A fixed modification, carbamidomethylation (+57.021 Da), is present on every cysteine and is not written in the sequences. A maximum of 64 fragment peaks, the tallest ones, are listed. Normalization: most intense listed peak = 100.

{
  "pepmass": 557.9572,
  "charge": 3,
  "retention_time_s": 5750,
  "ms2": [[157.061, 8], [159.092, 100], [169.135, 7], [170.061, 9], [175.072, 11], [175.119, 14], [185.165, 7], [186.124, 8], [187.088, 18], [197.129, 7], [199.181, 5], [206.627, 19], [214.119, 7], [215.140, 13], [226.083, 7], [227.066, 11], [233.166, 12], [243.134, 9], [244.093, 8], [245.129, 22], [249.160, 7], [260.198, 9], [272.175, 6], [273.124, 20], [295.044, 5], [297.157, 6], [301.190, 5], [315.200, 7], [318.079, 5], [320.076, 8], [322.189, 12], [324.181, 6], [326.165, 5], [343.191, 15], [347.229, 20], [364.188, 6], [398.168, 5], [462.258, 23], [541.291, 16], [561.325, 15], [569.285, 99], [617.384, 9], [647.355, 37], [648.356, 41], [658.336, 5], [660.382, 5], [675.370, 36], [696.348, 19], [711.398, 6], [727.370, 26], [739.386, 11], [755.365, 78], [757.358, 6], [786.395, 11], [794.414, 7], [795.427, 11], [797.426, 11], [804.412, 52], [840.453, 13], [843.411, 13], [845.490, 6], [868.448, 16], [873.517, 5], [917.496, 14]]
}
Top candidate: RWPEWLENVDSIK
Assignment confidence: firm, 99%
Chemical formula: C77H114N20O22
Mass error: +4.8 ppm
Share of listed intensity explained: 58%
Measured neutral mass: 1670.850 Da
Residues the ladder does not order: R1-W2, P3-E4, I12-K13
Marked peaks: 159.092: W immonium, 186.124: int. NV-CO, 214.119: int. NV, 215.140: int. LE-CO, 226.083: int. EN-H2O, 243.134: int. LE, 244.093: int. EN, 260.198: y2, 326.165: b2-NH3, 343.191: b2, 347.229: y3, 462.258: y4, 541.291: a4, 561.325: y5, 569.285: b4, 675.370: y6, 727.370: a5, 755.365: b5, 786.395: y7-H2O, 804.412: y7, 840.453: a6, 868.448: b6, 917.496: y8

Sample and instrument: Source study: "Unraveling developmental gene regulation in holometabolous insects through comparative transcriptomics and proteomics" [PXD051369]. Taxonomy: Bombyx mori. Recorded for this sample: material: whole animal; time: pupa, day 3 post-pupation; stage: pupa. Digestion of the proteins employed trypsin. How were the spectra acquired? On Orbitrap Exploris 480, using HCD.